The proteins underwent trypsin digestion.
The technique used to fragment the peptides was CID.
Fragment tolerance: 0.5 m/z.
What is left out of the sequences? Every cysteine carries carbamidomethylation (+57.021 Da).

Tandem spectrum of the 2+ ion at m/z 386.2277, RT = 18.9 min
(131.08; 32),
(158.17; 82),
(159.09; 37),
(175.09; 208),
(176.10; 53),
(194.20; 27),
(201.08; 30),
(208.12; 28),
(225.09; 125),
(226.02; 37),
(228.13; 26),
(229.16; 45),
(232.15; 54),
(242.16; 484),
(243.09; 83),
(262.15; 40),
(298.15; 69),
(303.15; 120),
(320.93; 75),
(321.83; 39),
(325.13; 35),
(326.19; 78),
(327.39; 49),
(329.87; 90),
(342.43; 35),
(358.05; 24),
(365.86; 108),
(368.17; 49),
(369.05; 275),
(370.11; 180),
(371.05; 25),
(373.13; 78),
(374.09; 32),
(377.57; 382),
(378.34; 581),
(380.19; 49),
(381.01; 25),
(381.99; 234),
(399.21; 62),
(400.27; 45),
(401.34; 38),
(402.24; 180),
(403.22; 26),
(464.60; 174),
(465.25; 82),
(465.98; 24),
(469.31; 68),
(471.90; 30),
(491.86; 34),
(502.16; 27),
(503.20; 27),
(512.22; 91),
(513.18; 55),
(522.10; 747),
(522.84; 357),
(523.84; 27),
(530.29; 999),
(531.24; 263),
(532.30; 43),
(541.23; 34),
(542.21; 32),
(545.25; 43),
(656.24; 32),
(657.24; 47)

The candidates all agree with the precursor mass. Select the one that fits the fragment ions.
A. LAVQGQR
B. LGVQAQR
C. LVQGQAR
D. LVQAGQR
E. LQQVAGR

The answer is LQQVAGR, option E.

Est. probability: 99%
Matched peaks: y_5 (530.29) | b_2 (242.16) | precursor-H2O++ (377.57) | y_5 M+1 (531.24) | y_1 (175.09) | y_4 (402.24) | b_2-NH3 (225.09) | y_3 (303.15) | y_6++ (329.87) | y_1-NH3 (158.17) | b_4 (469.31) | y_2 (232.15) | y_4 M+1 (403.22)